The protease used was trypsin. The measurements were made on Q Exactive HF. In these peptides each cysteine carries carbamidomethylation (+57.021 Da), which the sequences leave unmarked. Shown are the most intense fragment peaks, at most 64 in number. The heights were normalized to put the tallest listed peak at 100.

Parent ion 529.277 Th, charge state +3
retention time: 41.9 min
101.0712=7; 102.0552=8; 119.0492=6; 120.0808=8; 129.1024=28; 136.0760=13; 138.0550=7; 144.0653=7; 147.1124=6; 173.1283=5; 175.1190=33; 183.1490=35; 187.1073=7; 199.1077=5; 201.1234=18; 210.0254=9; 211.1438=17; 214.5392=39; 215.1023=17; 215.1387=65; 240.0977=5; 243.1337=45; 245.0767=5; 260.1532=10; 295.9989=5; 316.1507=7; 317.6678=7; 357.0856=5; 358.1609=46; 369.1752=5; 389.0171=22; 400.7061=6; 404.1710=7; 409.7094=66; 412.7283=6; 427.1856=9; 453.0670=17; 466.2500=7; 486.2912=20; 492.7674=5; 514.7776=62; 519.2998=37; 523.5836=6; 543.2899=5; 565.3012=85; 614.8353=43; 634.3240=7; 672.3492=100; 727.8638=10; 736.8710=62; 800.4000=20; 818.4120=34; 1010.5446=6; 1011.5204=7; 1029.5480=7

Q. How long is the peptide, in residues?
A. A total of 14 residues.

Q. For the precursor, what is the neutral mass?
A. Using (m/z − 1.00728) × 3, the mass is 1584.809 Da.

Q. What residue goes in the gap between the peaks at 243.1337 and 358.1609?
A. The gap is 115.0272, which matches aspartate (D), residue mass 115.0269.

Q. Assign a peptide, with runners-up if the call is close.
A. IEDVTPIPSDSTRR, probability 99%

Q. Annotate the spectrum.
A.
E immonium 102.0552
VT-CO internal 173.1283
y1 175.1190
PI-CO internal 183.1490
DV-CO internal 187.1073
TP internal 199.1077
VT internal 201.1234
PI internal 211.1438
DV internal 215.1023
a2 215.1387
b2 243.1337
ED internal 245.0767
y4^2 260.1532
DVT internal 316.1507
y5^2 317.6678
b3 358.1609
y7-H2O^2 400.7061
y7^2 409.7094
y8^2 466.2500
y9^2 514.7776
y4 519.2998
y10^2 565.3012
y11^2 614.8353
y5 634.3240
y12^2 672.3492
y13-H2O^2 727.8638
y13^2 736.8710
y7-H2O 800.4000
y7 818.4120
y9-H2O 1010.5446
y9-NH3 1011.5204

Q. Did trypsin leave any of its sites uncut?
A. 1 altogether: after R13.

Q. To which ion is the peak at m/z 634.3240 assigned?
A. The identity of the m/z 634.3240 peak is y5: the last 5 residues (DSTRR), charge 1+.